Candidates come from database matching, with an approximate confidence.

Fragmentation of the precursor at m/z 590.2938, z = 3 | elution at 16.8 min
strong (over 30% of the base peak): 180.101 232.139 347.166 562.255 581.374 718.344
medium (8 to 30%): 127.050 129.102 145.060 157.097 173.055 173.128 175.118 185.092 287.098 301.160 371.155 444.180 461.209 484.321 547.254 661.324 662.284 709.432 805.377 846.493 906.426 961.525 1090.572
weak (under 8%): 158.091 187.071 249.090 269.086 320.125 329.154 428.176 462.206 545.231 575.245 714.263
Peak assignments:
  175.118 y1
  484.321 y4
  581.374 y5
  709.432 y6
  846.493 y7
  961.525 y8
  1090.572 y9
  158.091 y1-NH3
Potential peptides:
- IM[+15.9949]TM[+15.9949]AVEDHQPPLVR, 99%
Elemental formula: C75H125N21O24S2
Monoisotopic mass: 1767.8648 Da
Bond coverage: 7 of 14
Neutral mass: 1767.860 Da

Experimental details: The peptides result from digestion with trypsin. Fragmentation mode: HCD.